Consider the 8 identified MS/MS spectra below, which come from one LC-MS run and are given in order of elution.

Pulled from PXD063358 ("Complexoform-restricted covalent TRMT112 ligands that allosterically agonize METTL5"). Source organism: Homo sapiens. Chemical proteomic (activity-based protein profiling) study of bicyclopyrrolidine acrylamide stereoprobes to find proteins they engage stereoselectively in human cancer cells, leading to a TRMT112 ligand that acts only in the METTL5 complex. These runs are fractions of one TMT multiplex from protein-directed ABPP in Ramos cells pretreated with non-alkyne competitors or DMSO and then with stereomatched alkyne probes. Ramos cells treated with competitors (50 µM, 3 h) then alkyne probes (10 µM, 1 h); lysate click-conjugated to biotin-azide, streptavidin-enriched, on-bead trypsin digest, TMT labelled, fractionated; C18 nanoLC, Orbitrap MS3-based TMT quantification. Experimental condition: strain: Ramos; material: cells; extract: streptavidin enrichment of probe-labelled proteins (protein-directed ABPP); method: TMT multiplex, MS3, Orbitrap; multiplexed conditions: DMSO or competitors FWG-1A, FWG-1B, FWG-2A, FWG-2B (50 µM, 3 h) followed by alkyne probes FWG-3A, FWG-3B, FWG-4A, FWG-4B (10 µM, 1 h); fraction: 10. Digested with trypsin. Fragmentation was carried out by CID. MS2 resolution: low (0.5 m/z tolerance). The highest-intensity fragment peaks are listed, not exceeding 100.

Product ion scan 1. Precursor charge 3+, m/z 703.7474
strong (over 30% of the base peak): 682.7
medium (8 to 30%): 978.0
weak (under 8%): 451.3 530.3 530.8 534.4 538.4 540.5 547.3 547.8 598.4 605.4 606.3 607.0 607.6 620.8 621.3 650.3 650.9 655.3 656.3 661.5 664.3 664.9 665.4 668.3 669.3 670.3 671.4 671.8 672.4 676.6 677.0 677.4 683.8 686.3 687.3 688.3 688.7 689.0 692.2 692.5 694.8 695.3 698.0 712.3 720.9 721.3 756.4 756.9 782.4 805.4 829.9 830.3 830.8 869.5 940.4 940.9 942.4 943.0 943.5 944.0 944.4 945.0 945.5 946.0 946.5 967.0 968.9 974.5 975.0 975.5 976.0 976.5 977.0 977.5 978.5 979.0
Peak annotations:
451.3,y1
598.4,y2
669.3,y3
670.3,y3 13C
Putative IDs:
1. [TMTpro]-K[TMTpro]QNNFSLAM[Oxidation]K[TMTpro] (probable)
Cleavages seen: 3 of 9 | Organism: Homo sapiens

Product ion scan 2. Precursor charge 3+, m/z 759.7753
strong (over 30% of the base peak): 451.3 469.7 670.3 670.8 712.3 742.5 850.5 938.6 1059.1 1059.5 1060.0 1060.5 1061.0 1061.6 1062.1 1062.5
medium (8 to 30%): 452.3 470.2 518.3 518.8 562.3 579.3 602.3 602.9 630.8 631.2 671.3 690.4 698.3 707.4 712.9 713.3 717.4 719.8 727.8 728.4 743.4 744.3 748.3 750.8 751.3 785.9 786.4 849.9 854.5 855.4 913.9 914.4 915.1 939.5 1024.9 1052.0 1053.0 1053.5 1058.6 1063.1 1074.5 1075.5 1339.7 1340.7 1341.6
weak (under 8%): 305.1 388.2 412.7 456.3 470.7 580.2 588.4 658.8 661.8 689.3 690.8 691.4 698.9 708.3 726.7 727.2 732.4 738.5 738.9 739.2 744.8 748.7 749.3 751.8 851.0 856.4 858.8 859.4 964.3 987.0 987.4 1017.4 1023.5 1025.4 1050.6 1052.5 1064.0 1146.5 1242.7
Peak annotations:
451.3,y1
579.3,y2
707.4,y3
854.5,y4
1017.4,y5
1074.5,y6
1242.7,y8
1339.7,y9
670.8,y9(2+)
727.8,y10(2+)
938.6,b3
469.7,b3(2+)
518.3,b4(2+)
602.3,b6(2+)
630.8,b7(2+)
712.3,b8(2+)
785.9,b9(2+)
849.9,b10(2+)
914.4,b11(2+)
562.3,y2-NH3
689.3,y3-H2O
690.4,y3-NH3
452.3,y1 13C
580.2,y2 13C
708.3,y3 13C
855.4,y4 13C
939.5,b3 13C
1340.7,y9 13C
Putative IDs:
1. [TMTpro]-SK[TMTpro]NPPAGYFQQK[TMTpro] (confident)
Cleavages seen: 9 of 11 | Organism: Homo sapiens

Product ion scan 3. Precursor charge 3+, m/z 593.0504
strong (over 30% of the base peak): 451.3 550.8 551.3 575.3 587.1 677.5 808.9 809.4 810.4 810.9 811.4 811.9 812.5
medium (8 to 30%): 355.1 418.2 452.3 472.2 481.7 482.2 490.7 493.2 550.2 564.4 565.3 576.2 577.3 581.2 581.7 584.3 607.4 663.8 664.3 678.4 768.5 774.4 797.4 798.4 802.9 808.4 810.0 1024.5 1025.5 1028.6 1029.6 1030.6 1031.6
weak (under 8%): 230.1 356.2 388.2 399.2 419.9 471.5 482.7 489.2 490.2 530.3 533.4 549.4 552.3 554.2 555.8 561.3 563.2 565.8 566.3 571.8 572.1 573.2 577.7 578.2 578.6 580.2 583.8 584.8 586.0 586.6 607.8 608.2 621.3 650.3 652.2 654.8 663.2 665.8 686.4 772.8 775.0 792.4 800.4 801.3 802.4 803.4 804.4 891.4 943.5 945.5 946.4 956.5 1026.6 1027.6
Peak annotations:
451.3,y1
564.4,y2
677.5,y3
792.4,y4
686.4,y6(2+)
493.2,b3(2+)
550.8,b4(2+)
607.4,b5(2+)
664.3,b6(2+)
587.1,parent-H2O(3+)
452.3,y1 13C
678.4,y3 13C
Putative IDs:
1. [TMTpro]-TK[TMTpro]FDLLK[TMTpro] (confident)
Cleavages seen: 5 of 6 | Organism: Homo sapiens

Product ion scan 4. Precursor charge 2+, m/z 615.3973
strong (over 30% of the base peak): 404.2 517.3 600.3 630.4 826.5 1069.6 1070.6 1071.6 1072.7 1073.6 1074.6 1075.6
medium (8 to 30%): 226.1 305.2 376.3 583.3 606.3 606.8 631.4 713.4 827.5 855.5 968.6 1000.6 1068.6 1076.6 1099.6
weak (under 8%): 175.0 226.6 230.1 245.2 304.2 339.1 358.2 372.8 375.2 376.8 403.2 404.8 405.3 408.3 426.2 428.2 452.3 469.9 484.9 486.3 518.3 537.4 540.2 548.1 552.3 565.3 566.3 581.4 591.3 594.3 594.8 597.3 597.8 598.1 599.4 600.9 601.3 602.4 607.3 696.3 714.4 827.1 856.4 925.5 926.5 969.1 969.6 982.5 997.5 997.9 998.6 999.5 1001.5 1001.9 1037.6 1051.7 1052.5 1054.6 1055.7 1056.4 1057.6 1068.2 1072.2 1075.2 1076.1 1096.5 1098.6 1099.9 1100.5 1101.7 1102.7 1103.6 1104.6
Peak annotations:
375.2,y3
600.3,y5
713.4,y6
826.5,y7
404.2,b1
517.3,b2
630.4,b3
855.5,b5
968.6,b6
1055.7,b7
358.2,y3-NH3
583.3,y5-NH3
376.3,a1
606.3,parent-H2O(2+)
518.3,b2 13C
631.4,b3 13C
714.4,y6 13C
856.4,b5 13C
Putative IDs:
1. [TMTpro]-VILPQLSR (confident)
Cleavages seen: 6 of 7 | Organism: Homo sapiens

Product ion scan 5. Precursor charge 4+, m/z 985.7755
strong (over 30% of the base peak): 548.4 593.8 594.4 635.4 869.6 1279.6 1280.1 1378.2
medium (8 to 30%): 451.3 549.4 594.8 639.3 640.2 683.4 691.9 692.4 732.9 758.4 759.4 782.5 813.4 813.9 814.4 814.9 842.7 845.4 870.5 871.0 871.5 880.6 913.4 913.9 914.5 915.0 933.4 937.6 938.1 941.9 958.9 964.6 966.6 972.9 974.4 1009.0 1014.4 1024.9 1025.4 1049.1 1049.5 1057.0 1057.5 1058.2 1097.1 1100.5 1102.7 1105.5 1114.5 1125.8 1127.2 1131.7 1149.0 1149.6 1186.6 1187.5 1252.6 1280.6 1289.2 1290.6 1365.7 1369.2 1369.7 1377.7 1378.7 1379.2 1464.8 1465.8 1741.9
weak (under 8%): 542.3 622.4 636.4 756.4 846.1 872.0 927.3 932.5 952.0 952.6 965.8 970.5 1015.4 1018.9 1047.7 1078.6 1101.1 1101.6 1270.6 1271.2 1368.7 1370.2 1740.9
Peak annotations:
451.3,y1
548.4,y2
635.4,y3
782.5,y4
869.6,y5
1186.6,y8
593.8,y8(2+)
691.9,y10(2+)
756.4,y11(2+)
813.4,y12(2+)
1057.5,y17(2+)
1100.5,y18(2+)
622.4,b3
1252.6,b10
1740.9,b14
1058.2,b18(2+)
1280.1,b22(2+)
1378.2,b24(2+)
1270.6,b22-H2O(2+)
1368.7,b24-H2O(2+)
594.4,a3
1365.7,b11 or y10-NH3
549.4,y2 13C
636.4,y3 13C
870.5,y5 13C
1187.5,y8 13C
Putative IDs:
1. [TMTpro]-GIFTGSSGLQIVYLSGTESLNEPVPGYSFSPK[TMTpro] (confident)
Cleavages seen: 14 of 31 | Organism: Homo sapiens

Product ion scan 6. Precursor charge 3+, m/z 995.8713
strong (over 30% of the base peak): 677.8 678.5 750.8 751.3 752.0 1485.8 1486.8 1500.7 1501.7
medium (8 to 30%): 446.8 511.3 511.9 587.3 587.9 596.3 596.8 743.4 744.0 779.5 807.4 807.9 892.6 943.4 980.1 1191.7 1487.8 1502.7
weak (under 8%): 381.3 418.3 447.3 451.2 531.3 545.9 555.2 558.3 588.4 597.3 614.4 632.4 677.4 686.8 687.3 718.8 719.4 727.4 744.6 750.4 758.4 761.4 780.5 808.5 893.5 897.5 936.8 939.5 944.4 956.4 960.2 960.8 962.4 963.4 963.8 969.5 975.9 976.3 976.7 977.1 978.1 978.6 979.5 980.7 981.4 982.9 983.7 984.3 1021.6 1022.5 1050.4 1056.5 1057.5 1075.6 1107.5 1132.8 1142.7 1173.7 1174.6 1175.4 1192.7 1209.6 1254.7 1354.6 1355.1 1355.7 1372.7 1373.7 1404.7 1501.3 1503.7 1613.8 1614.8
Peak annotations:
727.4,y3
943.4,y5
1056.5,y6
1500.7,y10
751.3,y10(2+)
1613.8,y11
807.9,y11(2+)
939.5,y13(2+)
982.9,y14(2+)
418.3,b1
531.3,b2
632.4,b3
779.5,b4
892.6,b5
446.8,b5(2+)
1021.6,b6
511.3,b6(2+)
1209.6,b8
1372.7,b9
1485.8,b10
743.4,b10(2+)
614.4,b3-H2O
761.4,b4-H2O
1191.7,b8-H2O
780.5,b4 13C
893.5,b5 13C
944.4,y5 13C
1022.5,b6 13C
1057.5,y6 13C
1192.7,b8-H2O 13C
1486.8,b10 13C
1614.8,y11 13C
Putative IDs:
1. [TMTpro]-ILTFLESTYIPPSYISEM[Oxidation]EK[TMTpro] (confident)
Cleavages seen: 13 of 19 | Organism: Homo sapiens

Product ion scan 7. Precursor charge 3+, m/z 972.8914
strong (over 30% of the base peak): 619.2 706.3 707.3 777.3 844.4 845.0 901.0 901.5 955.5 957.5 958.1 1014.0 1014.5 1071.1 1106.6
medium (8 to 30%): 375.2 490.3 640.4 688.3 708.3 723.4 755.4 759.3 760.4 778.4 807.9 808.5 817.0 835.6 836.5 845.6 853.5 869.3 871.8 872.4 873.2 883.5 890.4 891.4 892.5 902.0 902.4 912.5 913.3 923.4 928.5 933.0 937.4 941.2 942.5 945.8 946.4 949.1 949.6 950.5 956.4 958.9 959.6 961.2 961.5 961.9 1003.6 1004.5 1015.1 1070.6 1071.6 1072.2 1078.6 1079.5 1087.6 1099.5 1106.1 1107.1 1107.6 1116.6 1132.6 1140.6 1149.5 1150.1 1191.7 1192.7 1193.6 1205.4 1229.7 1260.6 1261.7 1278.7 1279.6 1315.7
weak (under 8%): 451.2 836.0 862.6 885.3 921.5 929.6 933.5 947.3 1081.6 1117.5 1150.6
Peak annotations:
375.2,y3
490.3,y4
619.2,y5
706.3,y6
777.3,y7
890.4,y8
1003.6,y9
1116.6,y10
1229.7,y11
723.4,b4
836.5,b5
1078.6,b7
1191.7,b8
1278.7,b9
844.4,b13(2+)
901.5,b14(2+)
957.5,b15(2+)
1014.5,b16(2+)
1071.1,b17(2+)
1106.6,b18(2+)
1099.5,y10-NH3
808.5,a5
921.5,a6
688.3,y6-H2O or b10(2+)
707.3,y6 13C
778.4,y7 13C
1004.5,y9 13C
1079.5,b7 13C
1117.5,y10 13C
1279.6,b9 13C
Putative IDs:
1. [TMTpro]-ITGM[Oxidation]LLELSPAQLLLLLASEDSLR (confident)
Cleavages seen: 14 of 23 | Organism: Homo sapiens

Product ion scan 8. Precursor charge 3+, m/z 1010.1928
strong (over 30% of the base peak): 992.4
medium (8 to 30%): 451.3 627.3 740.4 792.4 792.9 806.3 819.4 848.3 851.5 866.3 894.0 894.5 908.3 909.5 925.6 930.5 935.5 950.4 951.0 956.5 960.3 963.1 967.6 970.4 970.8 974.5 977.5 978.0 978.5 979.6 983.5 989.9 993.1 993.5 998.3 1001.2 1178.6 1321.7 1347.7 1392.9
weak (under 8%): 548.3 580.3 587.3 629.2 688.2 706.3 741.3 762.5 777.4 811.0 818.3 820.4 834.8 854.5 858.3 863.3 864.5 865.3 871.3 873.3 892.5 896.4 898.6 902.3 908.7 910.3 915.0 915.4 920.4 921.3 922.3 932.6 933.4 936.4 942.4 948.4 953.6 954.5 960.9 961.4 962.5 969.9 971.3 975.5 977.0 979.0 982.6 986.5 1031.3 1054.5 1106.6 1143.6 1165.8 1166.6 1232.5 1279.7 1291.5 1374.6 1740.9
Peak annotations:
777.4,y6
1279.7,y10
1392.9,y11
762.5,y12(2+)
811.0,y13(2+)
854.5,y14(2+)
864.5,b5
1106.6,b7
1321.7,b9
819.4,b12(2+)
1347.7,b21(2+)
Putative IDs:
1. [TMTpro]-FLDALELSQSPMLLELM[Oxidation]TEVLC[Carbamidomethyl]R (probable)
2. [TMTpro]-FLDALELSQSPM[Oxidation]LLELMTEVLC[Carbamidomethyl]R (unlikely)
The fragments leave the site open.
Cleavages seen: 9 of 22 | Organism: Homo sapiens